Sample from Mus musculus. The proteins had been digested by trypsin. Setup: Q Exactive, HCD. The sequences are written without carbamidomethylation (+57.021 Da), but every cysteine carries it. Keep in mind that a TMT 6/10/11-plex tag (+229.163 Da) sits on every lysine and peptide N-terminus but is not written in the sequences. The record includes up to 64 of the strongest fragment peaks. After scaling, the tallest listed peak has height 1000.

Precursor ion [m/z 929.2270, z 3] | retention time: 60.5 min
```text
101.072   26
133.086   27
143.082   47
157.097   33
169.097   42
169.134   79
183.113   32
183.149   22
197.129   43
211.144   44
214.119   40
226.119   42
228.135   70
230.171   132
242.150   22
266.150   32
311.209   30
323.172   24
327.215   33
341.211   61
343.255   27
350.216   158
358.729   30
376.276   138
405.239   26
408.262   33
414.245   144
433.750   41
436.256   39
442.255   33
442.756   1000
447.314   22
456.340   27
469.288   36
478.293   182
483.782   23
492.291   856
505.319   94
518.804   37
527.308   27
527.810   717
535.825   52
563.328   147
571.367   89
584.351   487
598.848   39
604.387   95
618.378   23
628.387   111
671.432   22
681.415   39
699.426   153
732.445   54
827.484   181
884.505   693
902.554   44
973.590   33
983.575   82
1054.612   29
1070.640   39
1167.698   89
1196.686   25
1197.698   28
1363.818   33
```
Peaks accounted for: y1+ +K (376.276), y2+ +E (505.319), y3+ +V (604.387), y4+ +Q (732.445), y6+ +GL (902.554), y7+ +A (973.590), y8+ +P (1070.640), y8++ (535.825), y9+ +P (1167.698), y9++ (584.351), y11+ +PV (1363.818), b1+ +L (343.255), b2+ +L (456.340), b3+ +D (571.367), b4+ +G (628.387), b5+ +A (699.426), b6+ +Q (827.484), b7+ +G (884.505), b8+ +V (983.575), b9+ +A (1054.612), b11+ +AA (1196.686), y7-H2O++ (478.293), y8-NH3++ (527.308), b5-H2O+ (681.415), a5+ (671.432), int. AAA (214.119), int. PAG (226.119), int. GVA (228.135), int. VAA (242.150), int. PPA (266.150), int. PPAG (323.172), int. PPAGL (436.256), imm(Q) (101.072), intact tag (230.171), b11+ isotope (1197.698)
Rank 1: LLDGAQGVAAALLPVPPAGLQVEK
Confidence: 0.99
Calculated mass: 2784.6519 Da
Error: +2.6 ppm
Matched intensity: 46%
Cleavages seen: 19 of 23
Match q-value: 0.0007
Protein match: Transforming, acidic coiled-coil containing protein 2 (Tacc2, E9Q8T1)
Residues: 1394-1417
Taxon: Mus musculus
Residues the ladder does not order: P14-V15, G19-L20